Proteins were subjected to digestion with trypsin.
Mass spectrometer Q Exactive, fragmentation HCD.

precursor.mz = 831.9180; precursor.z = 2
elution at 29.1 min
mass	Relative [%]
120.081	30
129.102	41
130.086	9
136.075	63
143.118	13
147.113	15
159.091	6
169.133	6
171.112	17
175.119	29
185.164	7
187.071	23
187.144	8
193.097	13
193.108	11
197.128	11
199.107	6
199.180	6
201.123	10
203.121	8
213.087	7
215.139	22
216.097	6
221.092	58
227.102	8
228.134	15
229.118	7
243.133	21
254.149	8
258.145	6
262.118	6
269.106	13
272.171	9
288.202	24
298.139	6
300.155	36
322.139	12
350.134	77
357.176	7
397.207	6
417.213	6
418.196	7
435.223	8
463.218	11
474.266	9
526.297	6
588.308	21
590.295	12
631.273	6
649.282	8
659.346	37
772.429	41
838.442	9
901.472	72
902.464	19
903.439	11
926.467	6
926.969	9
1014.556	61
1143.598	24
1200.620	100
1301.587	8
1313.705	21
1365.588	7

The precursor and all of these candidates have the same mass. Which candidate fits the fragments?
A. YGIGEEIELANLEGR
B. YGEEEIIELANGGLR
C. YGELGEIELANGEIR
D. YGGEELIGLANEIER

YGELGEIELANGEIR, candidate C. Totals of matched b and y ions: 10 for A, 5 for B, 15 for C and 5 for D.

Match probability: 0.99
Peak assignments:
* 175.12 = y1
* 288.20 = y2
* 474.27 = y4
* 588.31 = y5
* 659.35 = y6
* 772.43 = y7
* 901.47 = y8
* 1014.56 = y9
* 1143.60 = y10
* 1200.62 = y11
* 1313.71 = y12
* 221.09 = b2
* 350.13 = b3
* 463.22 = b4
* 649.28 = b6
* 631.27 = b6-H2O
* 193.10 = a2
* 322.14 = a3
* 435.22 = a4
* 143.12 = internal LG-CO
* 171.11 = internal LG
* 187.07 = internal GE
* 215.14 = internal EL-CO
* 243.13 = internal EL
* 300.16 = internal GEL
* 357.18 = internal GELG
* 136.08 = immonium Y